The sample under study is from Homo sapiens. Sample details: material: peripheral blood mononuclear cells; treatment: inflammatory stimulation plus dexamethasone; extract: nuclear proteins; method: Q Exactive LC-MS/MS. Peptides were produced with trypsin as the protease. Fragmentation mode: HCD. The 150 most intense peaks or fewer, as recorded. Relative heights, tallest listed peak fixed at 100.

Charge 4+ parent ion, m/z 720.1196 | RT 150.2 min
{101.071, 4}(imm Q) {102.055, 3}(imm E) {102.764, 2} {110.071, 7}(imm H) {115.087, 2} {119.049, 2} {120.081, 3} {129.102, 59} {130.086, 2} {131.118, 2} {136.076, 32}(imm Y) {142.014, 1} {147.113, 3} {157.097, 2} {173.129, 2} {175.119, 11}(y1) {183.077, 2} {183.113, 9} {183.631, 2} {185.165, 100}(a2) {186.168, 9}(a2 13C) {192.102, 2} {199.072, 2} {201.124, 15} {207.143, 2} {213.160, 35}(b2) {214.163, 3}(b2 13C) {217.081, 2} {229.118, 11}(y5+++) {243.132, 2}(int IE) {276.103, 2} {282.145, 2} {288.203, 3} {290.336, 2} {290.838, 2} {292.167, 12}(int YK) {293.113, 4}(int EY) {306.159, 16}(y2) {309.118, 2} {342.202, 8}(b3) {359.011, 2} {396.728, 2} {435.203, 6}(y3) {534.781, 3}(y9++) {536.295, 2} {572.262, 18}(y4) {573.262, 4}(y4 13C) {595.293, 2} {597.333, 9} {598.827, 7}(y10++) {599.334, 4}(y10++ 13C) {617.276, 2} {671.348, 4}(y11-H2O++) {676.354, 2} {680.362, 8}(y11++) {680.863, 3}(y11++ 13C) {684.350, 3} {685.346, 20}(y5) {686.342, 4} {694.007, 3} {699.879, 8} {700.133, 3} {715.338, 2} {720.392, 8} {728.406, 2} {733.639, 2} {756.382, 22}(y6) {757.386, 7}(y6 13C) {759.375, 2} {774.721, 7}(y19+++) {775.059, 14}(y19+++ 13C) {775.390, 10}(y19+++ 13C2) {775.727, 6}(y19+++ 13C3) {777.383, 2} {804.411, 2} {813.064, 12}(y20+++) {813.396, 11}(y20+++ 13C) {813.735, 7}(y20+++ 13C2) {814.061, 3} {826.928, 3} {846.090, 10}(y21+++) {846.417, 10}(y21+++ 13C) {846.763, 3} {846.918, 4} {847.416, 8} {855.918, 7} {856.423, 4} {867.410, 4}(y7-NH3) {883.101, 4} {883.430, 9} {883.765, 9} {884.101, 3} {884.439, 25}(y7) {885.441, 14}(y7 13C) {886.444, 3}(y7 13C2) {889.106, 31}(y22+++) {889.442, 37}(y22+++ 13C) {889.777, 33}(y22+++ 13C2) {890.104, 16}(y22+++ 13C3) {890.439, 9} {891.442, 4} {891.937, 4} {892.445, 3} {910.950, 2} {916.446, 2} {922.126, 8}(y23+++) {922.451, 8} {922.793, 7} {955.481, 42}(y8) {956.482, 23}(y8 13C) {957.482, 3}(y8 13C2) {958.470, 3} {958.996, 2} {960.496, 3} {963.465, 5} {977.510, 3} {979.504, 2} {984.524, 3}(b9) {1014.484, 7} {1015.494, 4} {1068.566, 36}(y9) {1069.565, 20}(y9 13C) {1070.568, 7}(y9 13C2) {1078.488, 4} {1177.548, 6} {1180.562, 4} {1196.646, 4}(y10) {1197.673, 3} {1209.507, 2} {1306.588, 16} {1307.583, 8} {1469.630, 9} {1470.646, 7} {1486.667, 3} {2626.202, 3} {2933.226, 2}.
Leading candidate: LVEVDSGRQIEYEYKLAQALHEMR
Certainty: confident, 99%
Monoisotopic mass: 2876.4491 Da
Mass error: +0.1 ppm
Bonds covered: 17 of 23
Protein: Lamin-B1 (LMNB1, P20700)
Species: Homo sapiens
Neutral mass: 2876.449 Da